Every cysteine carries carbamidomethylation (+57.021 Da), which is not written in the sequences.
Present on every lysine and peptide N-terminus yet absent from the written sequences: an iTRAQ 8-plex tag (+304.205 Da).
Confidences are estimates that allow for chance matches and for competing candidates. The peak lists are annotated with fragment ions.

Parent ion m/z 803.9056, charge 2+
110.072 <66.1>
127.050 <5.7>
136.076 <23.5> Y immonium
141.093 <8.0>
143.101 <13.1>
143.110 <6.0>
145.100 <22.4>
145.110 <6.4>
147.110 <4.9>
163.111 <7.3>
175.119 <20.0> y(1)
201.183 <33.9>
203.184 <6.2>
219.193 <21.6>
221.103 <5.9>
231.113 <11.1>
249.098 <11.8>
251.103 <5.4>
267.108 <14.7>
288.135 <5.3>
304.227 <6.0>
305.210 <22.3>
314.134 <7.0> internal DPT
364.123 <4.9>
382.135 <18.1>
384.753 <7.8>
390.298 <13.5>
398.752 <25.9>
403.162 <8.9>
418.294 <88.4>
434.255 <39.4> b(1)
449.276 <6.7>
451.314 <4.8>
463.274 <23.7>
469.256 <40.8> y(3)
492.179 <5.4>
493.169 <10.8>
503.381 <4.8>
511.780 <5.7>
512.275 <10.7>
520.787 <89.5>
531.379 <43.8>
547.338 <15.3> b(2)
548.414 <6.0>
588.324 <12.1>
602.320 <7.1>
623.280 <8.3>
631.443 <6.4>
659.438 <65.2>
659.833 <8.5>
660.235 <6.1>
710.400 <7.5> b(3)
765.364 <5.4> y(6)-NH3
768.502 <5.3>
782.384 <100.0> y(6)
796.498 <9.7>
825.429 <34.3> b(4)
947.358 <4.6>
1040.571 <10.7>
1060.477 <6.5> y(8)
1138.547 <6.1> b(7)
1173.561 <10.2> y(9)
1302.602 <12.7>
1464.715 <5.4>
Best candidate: ELYDPTDFFR
Reliability: 0.99
Modifications: only the fixed ones
Calculated mass: 1605.7982 Da
Matched intensity: 28%
Bond coverage: 6 of 9
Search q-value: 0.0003
Protein's organism: Penaeus vannamei
Observed mass: 1605.797 Da
Order taken from the database: P5-D7

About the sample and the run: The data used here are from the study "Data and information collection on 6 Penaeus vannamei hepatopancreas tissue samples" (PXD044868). The analysed material came from Penaeus vannamei. Experimental condition: material: hepatopancreas; treatment: white spot syndrome virus infection; time: 12 h post infection. Proteins were subjected to digestion with trypsin. Instrument: Q Exactive HF.